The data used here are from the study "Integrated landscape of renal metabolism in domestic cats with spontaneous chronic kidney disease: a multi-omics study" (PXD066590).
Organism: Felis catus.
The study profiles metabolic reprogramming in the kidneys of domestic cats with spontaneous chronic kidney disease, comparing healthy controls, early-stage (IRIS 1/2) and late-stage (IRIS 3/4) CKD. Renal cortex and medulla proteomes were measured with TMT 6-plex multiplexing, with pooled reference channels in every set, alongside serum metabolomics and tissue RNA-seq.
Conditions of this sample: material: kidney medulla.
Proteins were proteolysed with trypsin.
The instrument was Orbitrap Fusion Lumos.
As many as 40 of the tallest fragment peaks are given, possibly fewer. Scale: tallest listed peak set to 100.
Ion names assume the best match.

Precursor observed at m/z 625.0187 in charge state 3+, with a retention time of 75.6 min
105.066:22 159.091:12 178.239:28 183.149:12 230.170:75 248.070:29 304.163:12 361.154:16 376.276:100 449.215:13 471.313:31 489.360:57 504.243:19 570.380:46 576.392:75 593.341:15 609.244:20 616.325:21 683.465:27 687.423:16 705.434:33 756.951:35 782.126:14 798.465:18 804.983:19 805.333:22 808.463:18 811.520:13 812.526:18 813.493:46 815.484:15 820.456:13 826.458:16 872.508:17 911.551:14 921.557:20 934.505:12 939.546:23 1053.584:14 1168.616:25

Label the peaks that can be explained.
376.276 y1 | 489.360 y2 | 576.392 y3 | 705.434 y4 | 820.456 y5 | 934.505 y6 | 756.951 y11(2+) | 813.493 y12(2+) | 248.070 b2 | 361.154 b3 | 616.325 b5 | 826.458 b7 | 939.546 b8 | 1053.584 b9 | 1168.616 b10 | 687.423 y4-18 | 804.983 y12-17(2+) | 798.465 a7 | 911.551 a8 | 230.170 cleaved tag

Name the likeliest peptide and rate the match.
SC(+57.02)LVRPLLNDESLK(+229.16) (almost certain)

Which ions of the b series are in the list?
b2, b3, b5, b7, b8, b9 and b10.